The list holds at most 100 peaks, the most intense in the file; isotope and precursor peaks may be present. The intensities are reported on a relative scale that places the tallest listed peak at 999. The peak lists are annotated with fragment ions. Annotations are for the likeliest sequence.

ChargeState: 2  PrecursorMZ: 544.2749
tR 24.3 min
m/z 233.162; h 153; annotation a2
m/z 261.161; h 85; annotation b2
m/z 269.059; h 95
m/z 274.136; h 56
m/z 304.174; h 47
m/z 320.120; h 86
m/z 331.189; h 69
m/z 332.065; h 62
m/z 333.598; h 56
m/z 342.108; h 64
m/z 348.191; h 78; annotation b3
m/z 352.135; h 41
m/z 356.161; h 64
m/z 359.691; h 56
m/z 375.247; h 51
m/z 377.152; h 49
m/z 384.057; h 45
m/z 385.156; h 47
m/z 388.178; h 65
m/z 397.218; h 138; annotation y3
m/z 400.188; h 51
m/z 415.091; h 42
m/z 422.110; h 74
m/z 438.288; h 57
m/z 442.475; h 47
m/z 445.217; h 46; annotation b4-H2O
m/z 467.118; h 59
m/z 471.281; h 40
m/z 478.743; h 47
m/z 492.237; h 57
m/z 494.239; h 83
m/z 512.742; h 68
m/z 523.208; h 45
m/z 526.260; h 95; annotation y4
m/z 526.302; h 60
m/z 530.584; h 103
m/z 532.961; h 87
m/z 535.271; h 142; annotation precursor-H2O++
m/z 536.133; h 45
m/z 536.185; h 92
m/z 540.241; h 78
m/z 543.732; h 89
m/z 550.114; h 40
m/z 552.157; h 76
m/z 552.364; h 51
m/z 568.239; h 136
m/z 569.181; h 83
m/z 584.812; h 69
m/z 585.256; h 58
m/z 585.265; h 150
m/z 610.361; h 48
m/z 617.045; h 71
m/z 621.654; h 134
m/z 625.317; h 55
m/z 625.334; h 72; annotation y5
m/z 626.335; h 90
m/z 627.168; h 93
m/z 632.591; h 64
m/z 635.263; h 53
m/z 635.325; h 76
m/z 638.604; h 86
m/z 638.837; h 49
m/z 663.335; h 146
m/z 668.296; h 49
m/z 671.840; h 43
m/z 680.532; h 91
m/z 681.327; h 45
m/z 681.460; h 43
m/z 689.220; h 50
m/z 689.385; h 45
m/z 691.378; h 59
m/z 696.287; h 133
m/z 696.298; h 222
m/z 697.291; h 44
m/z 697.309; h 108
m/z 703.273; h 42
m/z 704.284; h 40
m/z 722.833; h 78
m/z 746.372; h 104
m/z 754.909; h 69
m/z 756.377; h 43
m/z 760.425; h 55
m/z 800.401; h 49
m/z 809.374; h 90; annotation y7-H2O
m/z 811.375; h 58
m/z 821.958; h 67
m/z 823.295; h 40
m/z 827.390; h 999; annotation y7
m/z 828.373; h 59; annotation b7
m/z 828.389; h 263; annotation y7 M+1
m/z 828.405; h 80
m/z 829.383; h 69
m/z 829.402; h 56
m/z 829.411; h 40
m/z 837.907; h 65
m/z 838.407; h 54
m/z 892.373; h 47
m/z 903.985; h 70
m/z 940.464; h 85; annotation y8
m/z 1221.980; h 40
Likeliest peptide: FISDVEHQL (prob. 99%)
Mass error: +0.6 ppm | Intensity explained: 28% | Backbone bonds with an ion: 7 of 8 | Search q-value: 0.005 | Observed mass: 1086.535 Da

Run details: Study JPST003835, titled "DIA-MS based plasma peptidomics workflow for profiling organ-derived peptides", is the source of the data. Source organism: Mus musculus. Conditions of this sample: material: plasma; extract: endogenous peptide extract. There was no protease digestion in this experiment. Acquisition instrument: timsTOF HT.